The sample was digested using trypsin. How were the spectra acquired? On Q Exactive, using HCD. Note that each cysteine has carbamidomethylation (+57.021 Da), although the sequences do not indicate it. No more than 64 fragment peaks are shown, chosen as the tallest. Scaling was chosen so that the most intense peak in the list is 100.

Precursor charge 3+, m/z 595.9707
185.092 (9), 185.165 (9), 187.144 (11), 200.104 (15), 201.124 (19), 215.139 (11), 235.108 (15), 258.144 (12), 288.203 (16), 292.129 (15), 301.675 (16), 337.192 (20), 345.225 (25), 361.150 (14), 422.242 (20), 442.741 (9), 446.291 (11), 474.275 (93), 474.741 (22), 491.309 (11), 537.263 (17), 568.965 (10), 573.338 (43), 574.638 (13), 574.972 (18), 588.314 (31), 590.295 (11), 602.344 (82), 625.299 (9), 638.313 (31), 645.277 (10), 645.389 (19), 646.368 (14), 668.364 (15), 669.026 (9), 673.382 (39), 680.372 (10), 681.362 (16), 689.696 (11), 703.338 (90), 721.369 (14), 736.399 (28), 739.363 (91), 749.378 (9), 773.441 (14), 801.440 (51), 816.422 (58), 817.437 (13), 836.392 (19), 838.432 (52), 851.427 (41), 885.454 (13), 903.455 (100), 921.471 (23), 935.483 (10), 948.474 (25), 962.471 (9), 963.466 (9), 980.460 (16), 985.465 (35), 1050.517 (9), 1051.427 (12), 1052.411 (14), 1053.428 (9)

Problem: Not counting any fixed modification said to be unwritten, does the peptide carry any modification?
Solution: Yes, the peptide carries oxidation on M8.

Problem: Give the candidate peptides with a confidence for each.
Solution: RFGIQAQM(ox)VTTDFQK - 0.99

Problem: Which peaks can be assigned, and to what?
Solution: 422.242 is y3; 537.263 is y4; 638.313 is y5; 739.363 is y6; 838.432 is y7; 985.465 is y8; 474.275 is b4; 602.344 is b5; 301.675 is b5 2+; 673.382 is b6; 337.192 is b6 2+; 801.440 is b7; 948.474 is b8; 474.741 is b8 2+; 258.144 is y2-NH3; 921.471 is y8-CH4SO; 446.291 is a4; 773.441 is a7; 574.638 is p-CH4SO 3+; 590.295 is p-NH3 3+; 574.972 is p-CH4SO 3+ isotope

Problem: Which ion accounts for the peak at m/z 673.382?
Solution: m/z 673.382 represents b6, namely the first 6 residues (RFGIQA), charge 1+.

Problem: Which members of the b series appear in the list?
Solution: b4, b5, b6, b7 and b8.

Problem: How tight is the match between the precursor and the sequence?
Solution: The calculated m/z equals 595.9699; accordingly, the error equals +1.3 ppm.

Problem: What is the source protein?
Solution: Proteasome subunit beta type-3 (PSMB3, P49720), residues 27 to 41.